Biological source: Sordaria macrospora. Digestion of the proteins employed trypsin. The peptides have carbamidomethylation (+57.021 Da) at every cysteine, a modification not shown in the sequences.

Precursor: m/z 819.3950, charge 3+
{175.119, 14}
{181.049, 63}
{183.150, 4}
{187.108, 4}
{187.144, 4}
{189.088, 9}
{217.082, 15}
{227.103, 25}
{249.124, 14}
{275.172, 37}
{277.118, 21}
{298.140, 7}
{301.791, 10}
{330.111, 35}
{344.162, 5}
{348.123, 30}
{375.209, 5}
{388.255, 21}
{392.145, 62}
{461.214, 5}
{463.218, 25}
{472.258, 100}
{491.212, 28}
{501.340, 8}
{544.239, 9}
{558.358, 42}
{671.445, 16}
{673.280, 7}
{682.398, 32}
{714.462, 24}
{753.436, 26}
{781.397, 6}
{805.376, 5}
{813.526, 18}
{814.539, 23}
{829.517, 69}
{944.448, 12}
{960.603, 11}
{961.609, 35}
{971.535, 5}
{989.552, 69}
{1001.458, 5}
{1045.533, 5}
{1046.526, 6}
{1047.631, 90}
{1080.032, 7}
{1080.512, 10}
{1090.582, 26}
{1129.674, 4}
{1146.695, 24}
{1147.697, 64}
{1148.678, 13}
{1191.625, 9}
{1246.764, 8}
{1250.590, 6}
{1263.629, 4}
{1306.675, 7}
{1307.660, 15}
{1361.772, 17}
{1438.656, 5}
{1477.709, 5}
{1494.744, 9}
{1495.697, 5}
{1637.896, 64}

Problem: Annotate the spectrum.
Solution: y3 +GAK 275.172; y4 +I 388.255; y5 +L 501.340; y6 +G 558.358; y7 +L 671.445; y9 +GT 829.517; y10 +C 989.552; y11 +T 1090.582; y12 +T 1191.625; y13 +D 1306.675; y15 +GM 1494.744; b2 +DT 217.082; b3 +M 348.123; b4 +L 461.214; y10-H2O 971.535; y15-NH3 1477.709; y21-NH3^2 1046.526; b3-H2O 330.111; b5-H2O 544.239; b6-H2O 673.280; b9-H2O 944.448; b10-H2O 1001.458; a2 189.088

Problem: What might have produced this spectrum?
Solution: DTMLTEASLGMDTTCGTLGLIGAK
Assignment confidence: very high, 99%

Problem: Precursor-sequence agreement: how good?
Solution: That is an error of -0.5 ppm, since the calculated m/z is 819.3954.